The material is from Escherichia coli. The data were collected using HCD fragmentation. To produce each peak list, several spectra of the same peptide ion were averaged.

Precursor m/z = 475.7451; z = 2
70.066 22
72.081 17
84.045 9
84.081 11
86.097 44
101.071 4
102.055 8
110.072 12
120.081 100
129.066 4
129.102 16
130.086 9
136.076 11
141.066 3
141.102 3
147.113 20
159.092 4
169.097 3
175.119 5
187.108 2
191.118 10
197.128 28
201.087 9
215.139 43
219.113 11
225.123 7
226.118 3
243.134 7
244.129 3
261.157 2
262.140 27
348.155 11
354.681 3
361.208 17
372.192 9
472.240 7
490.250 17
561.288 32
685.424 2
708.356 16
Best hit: ELFAEVDK, probability 0.99
Modifications: none
Molecular formula: C43H67N9O15
Monoisotopic mass: 949.4757 Da
Intensity explained: 81%
From protein: Phosphoenolpyruvate-dependent phosphotransferase system (ptsP, P37177)
Protein positions: 257-264
Protein's organism: Escherichia coli
What each peak is: 72.08 -> Imm-V, 84.05 -> Imm-E-H2O, 84.08 -> Imm-K-NH3, 86.10 -> Imm-L/I, 102.06 -> a1, 120.08 -> Imm-F, 129.10 -> y1-H2O, 130.09 -> y1-NH3, 147.11 -> y1, 191.12 -> int(FA-CO), 201.09 -> int(AE), 215.14 -> a2, 219.11 -> int(FA), 225.12 -> b2-H2O, 243.13 -> b2, 244.13 -> y2-H2O, 261.16 -> int(LF), 262.14 -> y2, 348.16 -> int(FAE), 354.68 -> y6++, 361.21 -> y3, 372.19 -> b3-H2O, 472.24 -> y4-H2O, 490.25 -> y4, 561.29 -> y5, 708.36 -> y6